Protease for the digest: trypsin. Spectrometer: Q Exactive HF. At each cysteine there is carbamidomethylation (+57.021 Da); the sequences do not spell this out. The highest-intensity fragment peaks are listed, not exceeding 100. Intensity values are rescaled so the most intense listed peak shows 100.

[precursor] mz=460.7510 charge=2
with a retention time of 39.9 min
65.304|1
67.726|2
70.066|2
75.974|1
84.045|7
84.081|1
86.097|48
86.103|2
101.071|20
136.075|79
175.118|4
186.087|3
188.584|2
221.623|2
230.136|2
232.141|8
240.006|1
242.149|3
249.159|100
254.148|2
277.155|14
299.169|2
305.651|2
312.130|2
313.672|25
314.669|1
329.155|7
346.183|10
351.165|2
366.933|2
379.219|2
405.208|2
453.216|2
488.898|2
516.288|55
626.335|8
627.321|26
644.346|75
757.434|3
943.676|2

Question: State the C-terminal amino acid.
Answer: Residue: arginine (R).

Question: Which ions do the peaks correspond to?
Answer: {"y1 +R": 175.118, "y2 +G": 232.141, "y3 +N": 346.183, "y4^2 +L": 230.136, "y5 +G": 516.288, "y6 +Q": 644.346, "y7 +I": 757.434, "y7^2": 379.219, "b2 +YI": 277.155, "b3 +Q": 405.208, "y3-17": 329.155, "y4-17^2": 221.623, "y6-17": 627.321, "a2": 249.159, "int(QG)": 186.087, "int(IQ)": 242.149, "int(IQG)": 299.169, "imm. Q-17": 84.045, "imm. L/I": 86.097, "imm. Q": 101.071, "imm. Y": 136.075}

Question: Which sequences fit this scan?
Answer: YIQGLNGR [high]

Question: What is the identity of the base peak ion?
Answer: m/z 249.159 is a2: the first 2 residues (YI), charge 1+, minus CO.

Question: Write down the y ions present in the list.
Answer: y1, y2, y3, y4, y5, y6 and y7.

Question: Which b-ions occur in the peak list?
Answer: b2 and b3.